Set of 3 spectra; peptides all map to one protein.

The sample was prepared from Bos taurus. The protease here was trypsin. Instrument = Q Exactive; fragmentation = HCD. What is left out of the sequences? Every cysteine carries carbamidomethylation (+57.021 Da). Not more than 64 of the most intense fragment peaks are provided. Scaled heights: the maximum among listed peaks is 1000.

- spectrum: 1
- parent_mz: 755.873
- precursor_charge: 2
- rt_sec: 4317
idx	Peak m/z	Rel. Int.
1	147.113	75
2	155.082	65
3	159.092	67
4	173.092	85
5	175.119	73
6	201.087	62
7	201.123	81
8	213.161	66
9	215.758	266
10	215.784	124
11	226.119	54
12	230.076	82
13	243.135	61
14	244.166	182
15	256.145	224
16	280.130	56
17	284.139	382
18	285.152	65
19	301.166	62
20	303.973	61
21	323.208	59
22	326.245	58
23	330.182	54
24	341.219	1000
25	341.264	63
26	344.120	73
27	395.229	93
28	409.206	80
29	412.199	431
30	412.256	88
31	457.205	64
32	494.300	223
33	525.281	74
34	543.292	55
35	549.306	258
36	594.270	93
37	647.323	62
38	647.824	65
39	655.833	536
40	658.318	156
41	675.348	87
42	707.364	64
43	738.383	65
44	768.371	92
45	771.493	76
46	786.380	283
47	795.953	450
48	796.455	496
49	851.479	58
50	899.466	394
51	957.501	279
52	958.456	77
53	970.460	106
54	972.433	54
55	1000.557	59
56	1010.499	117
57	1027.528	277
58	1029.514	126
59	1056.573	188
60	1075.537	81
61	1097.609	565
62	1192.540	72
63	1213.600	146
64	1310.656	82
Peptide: EAPWQIQDMAPPK
Assignment confidence: almost certain, 99%
Peak assignments:
* 147.113 = y1
* 159.092 = imm. W
* 173.092 = a2
* 201.087 = b2
* 244.166 = y2
* 256.145 = int. PW-28
* 280.130 = b3-18
* 284.139 = int. PW
* 323.208 = y3-18
* 341.219 = y3
* 395.229 = y4-17
* 412.199 = int. PWQ
* 412.256 = y4
* 525.281 = int. PWQI
* 543.292 = y5
* 594.270 = b5-18
* 647.323 = y11-17^2
* 647.824 = y11-17^2 iso1
* 655.833 = y11^2
* 658.318 = y6
* 768.371 = y7-18
* 786.380 = y7
* 899.466 = y8
* 1010.499 = y9-17
* 1027.528 = y9
* 1213.600 = y10
* 1310.656 = y11

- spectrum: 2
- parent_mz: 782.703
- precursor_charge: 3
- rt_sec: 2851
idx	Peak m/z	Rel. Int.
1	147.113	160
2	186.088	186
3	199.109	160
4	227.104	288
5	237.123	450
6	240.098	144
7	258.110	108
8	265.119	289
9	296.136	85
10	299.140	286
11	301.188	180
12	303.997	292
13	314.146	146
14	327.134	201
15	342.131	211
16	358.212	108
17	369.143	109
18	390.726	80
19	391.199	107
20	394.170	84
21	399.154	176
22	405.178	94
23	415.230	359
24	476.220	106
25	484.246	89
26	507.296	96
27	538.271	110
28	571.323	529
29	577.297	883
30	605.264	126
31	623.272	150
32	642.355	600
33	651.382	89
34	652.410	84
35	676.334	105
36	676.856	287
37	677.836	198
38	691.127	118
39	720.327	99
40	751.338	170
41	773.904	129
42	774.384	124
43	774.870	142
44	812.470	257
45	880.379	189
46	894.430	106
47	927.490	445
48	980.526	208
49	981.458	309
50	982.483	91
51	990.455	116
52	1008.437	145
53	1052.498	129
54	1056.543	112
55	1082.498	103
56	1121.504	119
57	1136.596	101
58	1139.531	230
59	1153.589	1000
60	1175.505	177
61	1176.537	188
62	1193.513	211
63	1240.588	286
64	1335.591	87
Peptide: TYASAEQEQGQPEDGLAGVGGPGK
Assignment confidence: almost certain, 99%
Peak assignments:
* 147.113 = y1
* 186.088 = int. QG
* 199.109 = int. PE-28
* 227.104 = int. PE
* 237.123 = a2
* 240.098 = int. EQ-18
* 258.110 = int. EQ
* 265.119 = b2
* 301.188 = y3
* 314.146 = int. QGQ
* 342.131 = int. PED
* 358.212 = y4
* 399.154 = int. PEDG
* 405.178 = b4-18
* 415.230 = y5
* 476.220 = b5-18
* 571.323 = y7
* 577.297 = y13^2
* 605.264 = b6-18
* 623.272 = b6
* 642.355 = y8
* 751.338 = b7
* 812.470 = y10
* 880.379 = b8
* 927.490 = y11
* 1008.437 = b9
* 1056.543 = y12
* 1153.589 = y13
* 1175.505 = b11-18
* 1193.513 = b11

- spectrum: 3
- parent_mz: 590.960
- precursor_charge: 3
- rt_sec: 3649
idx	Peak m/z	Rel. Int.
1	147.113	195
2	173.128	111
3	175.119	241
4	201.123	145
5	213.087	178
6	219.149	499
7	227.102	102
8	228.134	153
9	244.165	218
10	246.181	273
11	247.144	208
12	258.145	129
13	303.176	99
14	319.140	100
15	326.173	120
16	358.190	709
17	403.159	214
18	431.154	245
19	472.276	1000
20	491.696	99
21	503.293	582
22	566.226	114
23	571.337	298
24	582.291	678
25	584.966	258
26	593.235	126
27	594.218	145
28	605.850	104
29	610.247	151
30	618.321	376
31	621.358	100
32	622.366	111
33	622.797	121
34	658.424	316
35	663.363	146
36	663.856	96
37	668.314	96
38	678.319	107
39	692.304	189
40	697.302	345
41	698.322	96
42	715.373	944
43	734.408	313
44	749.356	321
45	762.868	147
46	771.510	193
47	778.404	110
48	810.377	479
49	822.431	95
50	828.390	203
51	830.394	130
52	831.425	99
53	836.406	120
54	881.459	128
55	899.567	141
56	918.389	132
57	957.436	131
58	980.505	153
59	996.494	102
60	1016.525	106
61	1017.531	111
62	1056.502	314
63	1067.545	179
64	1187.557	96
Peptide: VFLSHEDLDPDSIQR
Assignment confidence: almost certain, 99%
Peak assignments:
* 175.119 = y1
* 219.149 = a2
* 247.144 = b2
* 303.176 = y2
* 326.173 = int. LDP
* 358.190 = y6^2
* 503.293 = y4
* 618.321 = y5
* 715.373 = y6
* 762.868 = y13^2
* 810.377 = b7-18
* 828.390 = b7
* 830.394 = y7
* 836.406 = y14^2
* 1056.502 = b9
* 1187.557 = y10

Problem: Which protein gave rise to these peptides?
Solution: Multidrug resistance-associated protein 1 (ABCC1, Q8HXQ5).